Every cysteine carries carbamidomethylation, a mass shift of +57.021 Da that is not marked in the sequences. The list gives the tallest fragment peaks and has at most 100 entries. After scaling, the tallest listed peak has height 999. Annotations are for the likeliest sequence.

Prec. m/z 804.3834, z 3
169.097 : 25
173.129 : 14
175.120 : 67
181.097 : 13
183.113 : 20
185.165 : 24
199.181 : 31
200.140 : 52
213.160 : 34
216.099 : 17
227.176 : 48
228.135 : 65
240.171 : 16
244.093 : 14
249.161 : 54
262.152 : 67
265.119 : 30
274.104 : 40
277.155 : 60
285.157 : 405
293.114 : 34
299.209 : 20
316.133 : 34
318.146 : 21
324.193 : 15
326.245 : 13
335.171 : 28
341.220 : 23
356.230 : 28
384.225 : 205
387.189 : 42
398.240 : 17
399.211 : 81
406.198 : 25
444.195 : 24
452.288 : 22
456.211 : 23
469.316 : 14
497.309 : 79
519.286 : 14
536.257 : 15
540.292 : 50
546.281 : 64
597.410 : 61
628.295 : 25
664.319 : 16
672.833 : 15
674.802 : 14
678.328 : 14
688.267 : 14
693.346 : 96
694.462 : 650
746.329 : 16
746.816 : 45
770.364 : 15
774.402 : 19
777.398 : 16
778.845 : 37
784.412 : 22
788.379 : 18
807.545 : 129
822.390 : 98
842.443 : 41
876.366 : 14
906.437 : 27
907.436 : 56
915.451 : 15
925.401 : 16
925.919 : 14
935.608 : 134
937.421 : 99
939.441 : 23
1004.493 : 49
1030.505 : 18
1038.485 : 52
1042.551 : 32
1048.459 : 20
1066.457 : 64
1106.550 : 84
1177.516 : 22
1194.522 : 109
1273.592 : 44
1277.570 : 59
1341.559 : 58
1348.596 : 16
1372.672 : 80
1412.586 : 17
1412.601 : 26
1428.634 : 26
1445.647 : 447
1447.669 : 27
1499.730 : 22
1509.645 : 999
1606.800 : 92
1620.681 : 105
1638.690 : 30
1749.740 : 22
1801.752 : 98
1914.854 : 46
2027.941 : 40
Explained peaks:
- 175.120: y1 +R
- 262.152: y2 +S
- 399.211: y3 +H
- 546.281: y4 +F
- 693.346: y5 +F
- 822.390: y6 +E
- 937.421: y7 +D
- 1066.457: y8 +E
- 1194.522: y9 +Q
- 1341.559: y10 +M[Oxidation]
- 1412.586: y11 +A
- 1509.645: y12 +P
- 1638.690: y13 +E
- 1801.752: y14 +Y
- 1914.854: y15 +I
- 2027.941: y16 +I
- 285.157: b3 +GVQ
- 384.225: b4 +V
- 497.309: b5 +I
- 1048.459: y8-H2O
- 1348.596: y11-CH4SO
- 1445.647: y12-CH4SO
- 746.329: y12-H2O 2+
- 746.816: y12-NH3 2+
- 1620.681: y13-H2O
- 356.230: a4
- 469.316: a5
- 169.097: int. PA
- 185.165: int. VI-CO
- 199.181: int. II-CO
- 200.140: int. VQ-CO
- 213.160: int. VI
- 227.176: int. II
- 228.135: int. VQ
- 249.161: int. IY-CO
- 265.119: int. YE-CO
- 277.155: int. IY
- 293.114: int. YE
- 316.133: int. PAM[Oxidation]
- 326.245: int. VII
- 341.220: int. QVI
- 406.198: int. IYE
- 444.195: int. PAM[Oxidation]Q
- 519.286: int. IIYE
- 688.267: int. PAM[Oxidation]QED
Proposed sequence: GVQVIIYEPAM[Oxidation]QEDEFFHSR
Est. probability: 99%
Mods: oxidation on M11; Chemical formula: C108H159N27O34S; Matched intensity: 62%; Cleavages seen: 17 of 19; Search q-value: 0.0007; Precursor neutral mass: 2410.128 Da

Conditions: Taxonomy: Enterobacter cloacae. Cleavage enzyme: trypsin. The instrument in this experiment was Q Exactive Plus. Fragment peaks have been charge-reduced to 1+ wherever their charge could be determined.